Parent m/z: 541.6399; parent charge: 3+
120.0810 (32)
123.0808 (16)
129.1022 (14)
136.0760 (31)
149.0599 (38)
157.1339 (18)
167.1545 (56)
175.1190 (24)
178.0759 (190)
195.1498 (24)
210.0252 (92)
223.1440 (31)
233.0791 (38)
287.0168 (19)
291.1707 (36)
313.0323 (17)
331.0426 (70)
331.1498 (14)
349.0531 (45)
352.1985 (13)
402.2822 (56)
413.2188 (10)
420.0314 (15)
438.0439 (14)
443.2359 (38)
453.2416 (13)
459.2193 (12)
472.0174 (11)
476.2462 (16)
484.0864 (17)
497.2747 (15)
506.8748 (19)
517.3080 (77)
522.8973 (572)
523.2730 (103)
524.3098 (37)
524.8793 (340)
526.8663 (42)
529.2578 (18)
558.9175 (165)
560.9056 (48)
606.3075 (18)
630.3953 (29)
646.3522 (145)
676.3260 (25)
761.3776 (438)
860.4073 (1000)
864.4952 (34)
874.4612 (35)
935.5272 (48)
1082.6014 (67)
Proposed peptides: {"ALNNKFASFIDKVR": "fairly high"}
Modified residues: none; Theoretical neutral mass: 1621.8940 Da; Backbone bonds with an ion: 8 of 13; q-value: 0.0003; Measured neutral mass: 1621.898 Da
Identified fragments: y4 (517.31), y9 (1082.60), y3 (402.28), y8 (935.53), y7 (864.50), Imm-F (120.08), y5 (630.40), y1 (175.12), a2 (157.13), b4 (413.22)

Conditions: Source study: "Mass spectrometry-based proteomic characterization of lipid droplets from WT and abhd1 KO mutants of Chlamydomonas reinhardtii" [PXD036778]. Sample from Chlamydomonas reinhardtii. Sample conditions: material: isolated lipid droplets; treatment: nitrogen starvation; genotype: abhd1-1 knockout. Proteolysis was carried out with trypsin. The peptides were measured on Q Exactive HF.